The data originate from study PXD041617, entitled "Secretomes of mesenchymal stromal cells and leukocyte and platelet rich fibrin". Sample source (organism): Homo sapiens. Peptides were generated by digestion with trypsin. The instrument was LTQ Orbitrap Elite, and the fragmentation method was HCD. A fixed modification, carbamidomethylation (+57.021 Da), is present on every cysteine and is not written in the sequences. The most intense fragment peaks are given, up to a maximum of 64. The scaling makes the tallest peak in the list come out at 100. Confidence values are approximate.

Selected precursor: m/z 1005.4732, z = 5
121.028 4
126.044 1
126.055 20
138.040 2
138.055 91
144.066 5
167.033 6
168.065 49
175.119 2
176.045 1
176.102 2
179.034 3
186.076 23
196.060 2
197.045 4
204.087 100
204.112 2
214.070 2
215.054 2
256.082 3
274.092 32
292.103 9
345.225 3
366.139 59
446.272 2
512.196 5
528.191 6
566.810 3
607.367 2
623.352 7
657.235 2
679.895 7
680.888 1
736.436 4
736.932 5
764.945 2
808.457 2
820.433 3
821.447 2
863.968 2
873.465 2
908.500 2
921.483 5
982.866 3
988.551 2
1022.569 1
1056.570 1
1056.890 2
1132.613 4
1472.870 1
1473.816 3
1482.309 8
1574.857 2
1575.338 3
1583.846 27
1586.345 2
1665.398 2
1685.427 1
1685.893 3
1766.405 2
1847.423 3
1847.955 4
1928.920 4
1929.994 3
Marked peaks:
138.055,oxonium HexNAc fragment
144.066,oxonium HexNAc fragment
168.065,oxonium HexNAc-2H2O
175.119,y1
186.076,oxonium HexNAc-H2O
204.087,oxonium HexNAc
274.092,oxonium NeuAc-H2O
292.103,oxonium NeuAc
345.225,y3
366.139,oxonium HexHexNAc
446.272,y4
512.196,oxonium HexHexNAcFuc
528.191,oxonium Hex2HexNAc
566.810,b10^2
607.367,b5
623.352,b11^2
657.235,oxonium HexHexNAcNeuAc
679.895,b12^2
736.436,b13^2
736.932,b13^2 iso1
764.945,b14^2
808.457,b15^2
820.433,y7
908.500,b17^2
921.483,y8
1132.613,b10
1482.309,Y0^2
1583.846,Y1^2
1766.405,Y3^2
1847.423,Y4^2
1929.994,y18-NH3
Match: LSLHRPALEDLLLGSEAN[Glycan:HexNAc4Hex5Fuc1NeuAc1]LTCTLTGLR (strong)
Theoretical neutral mass: 5022.3259 Da | Precursor mass error: +0.7 ppm | Explained intensity: 84% | Bonds covered: 13 of 26 | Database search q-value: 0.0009 | Precursor neutral mass: 5022.330 Da | Residues whose order the peaks leave open: L1-R5, P6-D10, E16-A17, N18-L19, C21-L23, G25-L26